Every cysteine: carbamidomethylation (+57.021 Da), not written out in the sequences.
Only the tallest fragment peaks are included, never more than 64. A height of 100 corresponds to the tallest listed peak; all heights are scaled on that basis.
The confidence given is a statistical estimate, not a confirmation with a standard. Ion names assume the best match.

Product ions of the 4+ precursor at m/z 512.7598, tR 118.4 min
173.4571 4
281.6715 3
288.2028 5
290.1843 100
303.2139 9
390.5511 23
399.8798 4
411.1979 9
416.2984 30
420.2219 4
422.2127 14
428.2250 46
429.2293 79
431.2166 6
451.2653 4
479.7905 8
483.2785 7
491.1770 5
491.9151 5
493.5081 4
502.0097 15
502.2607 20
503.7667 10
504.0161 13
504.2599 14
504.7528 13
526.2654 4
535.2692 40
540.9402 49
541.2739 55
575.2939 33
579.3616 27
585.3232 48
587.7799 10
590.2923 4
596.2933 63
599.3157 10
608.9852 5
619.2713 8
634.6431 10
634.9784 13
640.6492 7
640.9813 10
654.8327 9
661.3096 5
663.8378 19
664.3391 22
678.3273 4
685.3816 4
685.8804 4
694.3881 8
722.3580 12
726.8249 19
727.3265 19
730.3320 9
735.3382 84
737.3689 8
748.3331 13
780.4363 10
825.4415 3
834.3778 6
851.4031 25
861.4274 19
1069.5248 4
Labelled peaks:
y4-NH3^2 281.6715
y4^2 290.1843
y2 303.2139
y9^3 399.8798
b3-NH3 411.1979
y3 416.2984
y6-H2O^2 420.2219
b3 428.2250
y6^2 429.2293
internal PDYD 491.1770
y11^3 491.9151
y8-H2O^2 526.2654
y8^2 535.2692
y12^3 540.9402
y12^3 13C 541.2739
b4 575.2939
y4 579.3616
b9-NH3^2 587.7799
b9^2 596.2933
y9^2 599.3157
b14^3 634.6431
b14^3 13C 634.9784
y10-H2O^2 654.8327
y10^2 663.8378
y10^2 13C 664.3391
y5 694.3881
b5 722.3580
b11-NH3^2 726.8249
b11-NH3^2 13C 727.3265
b11^2 735.3382
y11^2 737.3689
b6-NH3 834.3778
b6 851.4031
y8 1069.5248
Best match: (+43.01)-RLDFFEKPDYDYLRK
P(correct): 75%

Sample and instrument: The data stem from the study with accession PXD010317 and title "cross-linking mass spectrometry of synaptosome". The sample was taken from Mus musculus. Sample details: run type: fraction series; strain: C57BL/6; material: hippocampus; extract: synaptosome fraction; treatment: DSSO cross-linking; fraction: SCX fraction 19. Protein digestion was performed with trypsin. Measured on LTQ Orbitrap Elite (CID).